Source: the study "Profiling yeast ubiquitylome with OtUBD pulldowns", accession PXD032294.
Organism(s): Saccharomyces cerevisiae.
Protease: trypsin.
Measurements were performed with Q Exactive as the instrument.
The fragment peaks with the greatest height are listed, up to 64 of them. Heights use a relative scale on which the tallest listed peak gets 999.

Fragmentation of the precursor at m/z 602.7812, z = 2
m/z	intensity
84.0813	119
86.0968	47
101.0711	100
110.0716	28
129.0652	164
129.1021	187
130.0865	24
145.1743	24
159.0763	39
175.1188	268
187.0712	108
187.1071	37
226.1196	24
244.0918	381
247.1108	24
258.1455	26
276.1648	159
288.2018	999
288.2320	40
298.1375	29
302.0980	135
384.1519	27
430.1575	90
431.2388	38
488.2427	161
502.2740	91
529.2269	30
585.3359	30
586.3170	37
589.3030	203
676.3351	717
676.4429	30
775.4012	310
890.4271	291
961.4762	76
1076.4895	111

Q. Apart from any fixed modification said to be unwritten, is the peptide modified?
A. No, none to report.

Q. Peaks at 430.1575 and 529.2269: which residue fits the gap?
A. With a residue mass of 99.0684, valine (V) matches the gap of 99.0694.

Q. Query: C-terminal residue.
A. R, arginine.

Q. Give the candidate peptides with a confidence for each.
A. GADADVSSAQQR
Conf.: confident

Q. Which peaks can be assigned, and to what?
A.
- a2, 101.0711
- b2, 129.0652
- int SA, 159.0763
- y1, 175.1188
- int AD, 187.0712
- int VS, 187.1071
- b3, 244.0918
- int DAD, 302.0980
- b5, 430.1575
- y3, 431.2388
- y4, 502.2740
- b6, 529.2269
- y5, 589.3030
- y6, 676.3351
- y7, 775.4012
- y8, 890.4271
- y9, 961.4762
- y10, 1076.4895

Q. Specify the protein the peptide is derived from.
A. GID complex subunit 1 (VID30, P53076), residues 222 to 233.

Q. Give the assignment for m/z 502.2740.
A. The ion at m/z 502.2740 is y4, corresponding to the last 4 residues (AQQR), charge 1+.